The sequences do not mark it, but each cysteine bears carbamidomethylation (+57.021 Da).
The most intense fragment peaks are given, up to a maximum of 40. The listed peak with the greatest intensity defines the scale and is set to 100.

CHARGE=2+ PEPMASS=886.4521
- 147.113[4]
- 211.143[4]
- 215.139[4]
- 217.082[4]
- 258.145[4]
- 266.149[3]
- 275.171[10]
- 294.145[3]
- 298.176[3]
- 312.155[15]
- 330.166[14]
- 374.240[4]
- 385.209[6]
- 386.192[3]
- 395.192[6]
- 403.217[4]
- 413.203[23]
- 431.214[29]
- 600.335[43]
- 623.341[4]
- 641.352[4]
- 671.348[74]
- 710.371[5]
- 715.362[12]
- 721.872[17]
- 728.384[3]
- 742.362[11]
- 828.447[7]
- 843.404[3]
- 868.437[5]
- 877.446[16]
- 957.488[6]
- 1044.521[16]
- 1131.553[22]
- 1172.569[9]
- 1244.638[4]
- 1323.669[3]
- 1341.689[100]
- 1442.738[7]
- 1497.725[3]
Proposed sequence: ESLTPLSSELDPEVQK (confidence 0.99)
Modified residues: none | Formula: C76H126N18O30 | Calculated mass: 1770.8887 Da | Measured neutral mass: 1770.890 Da | Order not fixed by the main ion series: E1-S2, P12-E13
Annotation: 1341.689 = y12 | 671.348 = y12²⁺ | 600.335 = y5 | 431.214 = b4 | 413.203 = b4-H2O | 1131.553 = y10 | 721.872 = y13²⁺ | 877.446 = precursor-H2O²⁺ | 1044.521 = y9 | 312.155 = b3-H2O | 330.166 = b3 | 715.362 = y6 | 275.171 = y2 | 1172.569 = b11 | 1442.738 = y13 | 828.447 = y7 | 957.488 = y8 | 385.209 = int(PLSS) | 710.371 = b7-H2O | 1244.638 = y11 | 623.341 = b6-H2O | 147.113 = y1 | 217.082 = b2 | 258.145 = y2-NH3 | 374.240 = y3 | 215.139 = int(LT) | 403.217 = a4 | 211.143 = int(PL) | 641.352 = b6 | 1323.669 = y12-H2O | 298.176 = int(PLS) | 728.384 = b7 | 1497.725 = b14

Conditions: Conditions of this sample: run type: standard. The method of fragmentation was HCD. Origin: chemical peptide synthesis.